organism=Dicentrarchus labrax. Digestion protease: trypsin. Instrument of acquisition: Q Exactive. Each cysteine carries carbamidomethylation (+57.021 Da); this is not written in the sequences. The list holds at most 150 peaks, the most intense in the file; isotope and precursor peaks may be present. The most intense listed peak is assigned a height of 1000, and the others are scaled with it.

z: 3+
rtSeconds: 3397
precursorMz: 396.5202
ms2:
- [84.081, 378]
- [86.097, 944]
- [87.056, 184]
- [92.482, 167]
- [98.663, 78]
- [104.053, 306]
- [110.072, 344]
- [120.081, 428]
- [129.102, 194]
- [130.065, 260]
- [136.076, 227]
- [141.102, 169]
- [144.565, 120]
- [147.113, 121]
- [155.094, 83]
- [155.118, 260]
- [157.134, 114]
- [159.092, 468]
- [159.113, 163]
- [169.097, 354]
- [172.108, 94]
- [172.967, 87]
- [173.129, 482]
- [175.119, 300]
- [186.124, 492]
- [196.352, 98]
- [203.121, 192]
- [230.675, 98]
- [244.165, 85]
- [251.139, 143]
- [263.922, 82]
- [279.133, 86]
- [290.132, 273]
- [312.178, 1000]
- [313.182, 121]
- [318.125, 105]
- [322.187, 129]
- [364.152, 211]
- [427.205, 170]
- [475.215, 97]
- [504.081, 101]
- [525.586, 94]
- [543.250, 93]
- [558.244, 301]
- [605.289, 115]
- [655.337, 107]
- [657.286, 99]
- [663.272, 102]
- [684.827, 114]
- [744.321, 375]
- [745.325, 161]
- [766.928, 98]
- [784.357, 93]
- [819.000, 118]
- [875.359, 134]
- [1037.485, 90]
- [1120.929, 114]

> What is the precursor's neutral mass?
By the relation M = (m/z − 1.00728) × 3, M is 1186.539 Da.

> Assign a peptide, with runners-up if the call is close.
NVVMWMDHR - very strong, 99%

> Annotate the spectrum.
312.178 y2, 186.124 a2, 159.092 immonium W, 744.321 y5, 110.072 immonium H, 104.053 immonium M, 558.244 y4, 175.119 y1, 364.152 y5-NH3^2+, 87.056 a1, 427.205 y3, 745.325 y5 isotope, 875.359 y6, 313.182 y2 isotope

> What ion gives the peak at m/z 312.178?
m/z: 312.178 | Ion: y2 | Description: the last 2 residues (HR), charge 1+